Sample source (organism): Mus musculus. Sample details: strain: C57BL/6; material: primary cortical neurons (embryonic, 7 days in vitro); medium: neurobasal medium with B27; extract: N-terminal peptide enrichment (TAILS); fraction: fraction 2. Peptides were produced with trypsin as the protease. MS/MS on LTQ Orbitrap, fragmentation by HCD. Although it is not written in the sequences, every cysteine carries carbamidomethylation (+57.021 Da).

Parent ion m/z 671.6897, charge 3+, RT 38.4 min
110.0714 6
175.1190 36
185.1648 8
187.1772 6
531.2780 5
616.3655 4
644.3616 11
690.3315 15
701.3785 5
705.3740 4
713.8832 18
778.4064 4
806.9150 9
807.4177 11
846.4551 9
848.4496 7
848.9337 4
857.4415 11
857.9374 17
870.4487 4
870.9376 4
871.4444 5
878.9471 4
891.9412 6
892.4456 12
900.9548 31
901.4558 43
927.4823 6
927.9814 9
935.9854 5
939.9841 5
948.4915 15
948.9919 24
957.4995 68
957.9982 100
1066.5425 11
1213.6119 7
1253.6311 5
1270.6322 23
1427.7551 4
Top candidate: [Dimethyl]-ALSTGEK[Dimethyl]GFGYK[Dimethyl]GSSFHR
How sure: 0.90
Modifications: dimethylation on the N-terminus, dimethylation on K7 and dimethylation on K12; Elemental formula: C92H141N25O26; Calculated mass: 2012.0480 Da; Precursor mass error: -0.3 ppm; Matched intensity: 85%; Backbone bonds with an ion: 12 of 17; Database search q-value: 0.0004; Protein match: Peptidyl-prolyl cis-trans isomerase A (Ppia, P17742); Protein positions: 38-55; Order taken from the database: G10-Y11, G13-H17
Peaks accounted for: imm H at 110.0714, y1 at 175.1190, a2 at 185.1648, y6 at 690.3315, y12-NH3 2+ at 705.3740, y12 2+ at 713.8832, y13 2+ at 778.4064, y14 2+ at 806.9150, y14 2+ 13C at 807.4177, y7 at 846.4551, y15-NH3 2+ at 848.9337, y15 2+ at 857.4415, y15 2+ 13C at 857.9374, y16-H2O 2+ at 891.9412, y16-NH3 2+ at 892.4456, y16 2+ at 900.9548, y16 2+ 13C at 901.4558, y17-H2O 2+ at 948.4915, y17-NH3 2+ at 948.9919, y17 2+ at 957.4995, y17 2+ 13C at 957.9982, y9 at 1066.5425, y10 at 1213.6119, y11 at 1270.6322